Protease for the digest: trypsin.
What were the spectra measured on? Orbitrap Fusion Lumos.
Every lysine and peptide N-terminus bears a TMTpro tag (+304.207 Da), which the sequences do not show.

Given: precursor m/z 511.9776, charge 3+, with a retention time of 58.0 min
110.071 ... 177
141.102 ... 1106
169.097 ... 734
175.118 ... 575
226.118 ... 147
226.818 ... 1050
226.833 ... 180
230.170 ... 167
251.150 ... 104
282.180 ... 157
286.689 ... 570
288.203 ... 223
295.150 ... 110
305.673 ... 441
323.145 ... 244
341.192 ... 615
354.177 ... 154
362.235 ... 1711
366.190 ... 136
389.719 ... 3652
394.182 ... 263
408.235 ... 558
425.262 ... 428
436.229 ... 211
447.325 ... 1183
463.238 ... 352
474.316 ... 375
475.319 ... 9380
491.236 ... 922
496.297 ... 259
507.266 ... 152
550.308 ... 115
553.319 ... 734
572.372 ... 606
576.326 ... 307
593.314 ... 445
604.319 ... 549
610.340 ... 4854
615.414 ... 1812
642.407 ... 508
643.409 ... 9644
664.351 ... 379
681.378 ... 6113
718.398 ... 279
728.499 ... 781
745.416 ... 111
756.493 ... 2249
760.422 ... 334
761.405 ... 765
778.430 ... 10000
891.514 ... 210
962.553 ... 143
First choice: GIPALPAGGAHIR
Conf.: 0.99
Chemical formula: C63[13C]7H117N19[15N]2O17
Theoretical neutral mass: 1532.9112 Da
Precursor error: -0.1 ppm
Cleavages seen: 12 of 12
Stretches of unproven order: none
Annotation: 778.430 (y8), 643.409 (b4), 475.319 (b2), 681.378 (y7), 610.340 (y6), 389.719 (y8++), 756.493 (b5), 615.414 (a4), 362.235 (b1), 447.325 (a2), 141.102 (PA-CO internal), 491.236 (PAGGAH internal), 728.499 (a5), 761.405 (y8-NH3), 169.097 (PA internal), 553.319 (y5), 341.192 (y7++), 572.372 (b3), 175.118 (y1), 408.235 (y3-NH3), 593.314 (y6-NH3), 305.673 (y6++), 425.262 (y3), 664.351 (y7-NH3), 496.297 (y4), 323.145 (GGAH internal), 288.203 (y2), 891.514 (y9), 110.071 (H immonium), 282.180 (IPA internal), 354.177 (PAGGA internal), 226.118 (PAG internal), 962.553 (y10), 251.150 (HI internal)